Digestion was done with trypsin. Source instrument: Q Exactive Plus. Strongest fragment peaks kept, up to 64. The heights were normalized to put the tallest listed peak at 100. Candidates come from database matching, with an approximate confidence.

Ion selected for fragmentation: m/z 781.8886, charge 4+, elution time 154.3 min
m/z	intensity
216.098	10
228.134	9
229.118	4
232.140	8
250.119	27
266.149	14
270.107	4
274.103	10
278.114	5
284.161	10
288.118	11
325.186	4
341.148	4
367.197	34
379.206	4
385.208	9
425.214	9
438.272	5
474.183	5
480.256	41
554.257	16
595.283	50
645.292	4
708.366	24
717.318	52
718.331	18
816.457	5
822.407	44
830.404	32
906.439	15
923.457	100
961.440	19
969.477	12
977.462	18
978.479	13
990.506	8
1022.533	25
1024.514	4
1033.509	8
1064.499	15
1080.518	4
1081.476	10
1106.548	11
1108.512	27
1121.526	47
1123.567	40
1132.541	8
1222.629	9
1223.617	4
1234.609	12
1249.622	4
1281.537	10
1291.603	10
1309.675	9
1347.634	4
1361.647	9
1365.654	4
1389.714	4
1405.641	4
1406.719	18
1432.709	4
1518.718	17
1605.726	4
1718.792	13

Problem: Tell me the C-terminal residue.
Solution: That is arginine (R).

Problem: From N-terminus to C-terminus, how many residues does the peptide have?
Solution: Residues: 29.

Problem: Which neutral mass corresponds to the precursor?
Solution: From (m/z − 1.00728) × 4 we get 3123.525 Da.

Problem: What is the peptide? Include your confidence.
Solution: AESADYSVTGHYPLNLPSVTVTNLDTFGR
Estimated probability: 0.99
Runners-up: n/a

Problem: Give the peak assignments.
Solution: int. TN = 216.098 | int. LN = 228.134 | int. LD = 229.118 | y2 = 232.140 | int. PSV-H2O = 266.149 | b3-H2O = 270.107 | int. SAD = 274.103 | int. PSV = 284.161 | b3 = 288.118 | int. PLN = 325.186 | b4-H2O = 341.148 | y3 = 379.206 | int. PSVT = 385.208 | int. PLNL = 438.272 | b5 = 474.183 | y4 = 480.256 | y5 = 595.283 | y6 = 708.366 | y7 = 822.407 | y8-NH3 = 906.439 | y8 = 923.457 | y9 = 1022.533 | y10-NH3 = 1106.548 | y10 = 1123.567 | y11 = 1222.629 | b12 = 1281.537 | y12 = 1309.675 | y13-NH3 = 1389.714 | y13 = 1406.719 | y28-NH3(2+) = 1518.718 | b15 = 1605.726 | b16 = 1718.792

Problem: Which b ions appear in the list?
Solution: b3, b5, b12, b15 and b16.

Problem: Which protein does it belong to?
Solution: Neurabin-1 (Ppp1r9a, H3BJD6), residues 223 to 251.

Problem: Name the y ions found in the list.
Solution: y2, y3, y4, y5, y6, y7, y8, y9, y10, y11, y12 and y13.